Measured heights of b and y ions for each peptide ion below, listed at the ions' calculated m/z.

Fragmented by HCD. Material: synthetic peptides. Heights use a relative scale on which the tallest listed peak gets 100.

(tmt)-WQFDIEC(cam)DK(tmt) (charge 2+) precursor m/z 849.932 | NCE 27
376.276 100 y1
416.250 40 b1
491.303 7 y2
544.308 30 b2
651.333 22 y3
691.377 13 b3
780.376 16 y4
806.403 51 b4
893.460 32 y5
919.488 9 b5
1008.487 10 y6
1048.530 9 b6
1155.555 12 y7
1208.561 2 b7
1283.614 12 y8
1323.588 27 b8

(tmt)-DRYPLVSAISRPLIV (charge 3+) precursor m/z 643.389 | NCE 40
118.086 11 y1
231.170 21 y2
251.153 83 b2++
332.684 17 b3++
344.254 13 y3
345.197 23 b1
381.211 37 b4++
437.753 54 b5++
487.287 41 b6++
530.803 38 b7++
566.322 85 b8++
622.864 51 b9++
666.380 24 b10++
684.440 42 y6
744.430 8 b11++
792.485 21 y14++
797.524 34 y7
868.561 35 y8
874.498 18 b5
955.594 100 y9
1054.662 37 y10
1131.636 13 b8
1167.746 8 y11
1264.799 23 y12

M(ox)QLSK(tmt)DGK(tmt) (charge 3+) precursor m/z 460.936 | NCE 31
276.101 17 b2
376.276 9 y1
389.185 9 b3
433.297 19 y2
453.295 19 y4++
496.811 100 y5++
548.324 17 y3
553.353 87 y6++
617.382 12 y7++

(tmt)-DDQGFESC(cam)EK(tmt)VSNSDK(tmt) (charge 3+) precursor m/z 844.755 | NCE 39
345.197 36 b1
376.276 100 y1
460.224 95 b2
491.303 9 y2
578.335 15 y3
588.283 17 b3
618.372 17 y7++
645.304 13 b4
682.893 4 y8++
692.378 11 y4
762.908 5 y9++
779.410 37 y5
792.373 13 b5
806.424 12 y10++
827.893 23 b10++
870.946 4 y11++
877.427 9 b11++
878.478 16 y6
920.943 2 b12++
921.415 14 b6
944.480 3 y12++
972.990 7 y13++
977.964 4 b13++
1008.447 5 b7
1021.480 2 b14++
1037.020 9 y14++
1078.994 13 b15++
1094.533 6 y15++
1168.478 3 b8
1235.736 2 y7
1297.520 6 b9

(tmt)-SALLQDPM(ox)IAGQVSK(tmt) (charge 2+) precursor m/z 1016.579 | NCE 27
317.202 7 b1
376.276 13 y1
388.239 14 b2
463.308 21 y2
501.323 27 b3
562.376 9 y3
588.336 3 y9++
614.407 28 b4
690.435 3 y4
742.466 22 b5
747.456 15 y5
818.493 13 y6
857.493 100 b6
858.482 26 y14++
931.577 3 y7
954.546 1 b7
1101.581 1 b8
1175.666 28 y9
1214.665 2 b9
1285.702 2 b10
1290.693 4 y10
1418.751 2 y11
1531.835 1 y12

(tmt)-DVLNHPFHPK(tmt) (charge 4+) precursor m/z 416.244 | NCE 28
237.168 100 y2++
285.508 2 y5+++
305.697 18 y3++
331.194 6 y6+++
345.197 24 b1
369.208 2 y7+++
376.276 42 y1
379.232 3 y4++
397.215 5 b8+++
404.729 20 b5++
406.903 3 y8+++
427.758 42 y5++
439.926 1 y9+++
444.266 30 b2
453.256 6 b6++
473.328 71 y2
496.287 6 y6++
526.790 24 b7++
553.309 8 y7++
557.350 12 b3
595.319 15 b8++
609.851 2 y8++
610.387 4 y3
671.393 38 b4
757.456 2 y4
808.451 12 b5
854.509 3 y5
1052.573 2 b7

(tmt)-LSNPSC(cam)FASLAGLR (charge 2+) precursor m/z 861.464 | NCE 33
175.119 52 y1
288.203 4 y2
343.254 99 b1
345.224 12 y3
416.262 10 y4
430.286 60 b2
529.346 7 y5
544.329 100 b3
589.803 3 y11++
616.378 11 y6
641.382 4 b4
687.415 9 y7
728.414 8 b5
834.483 13 y8
888.445 18 b6
994.514 8 y9
1035.513 8 b7
1081.546 8 y10
1106.550 10 b8
1178.599 58 y11
1193.582 9 b9
1292.642 15 y12
1306.666 6 b10
1377.703 3 b11
1379.674 37 y13
1434.725 5 b12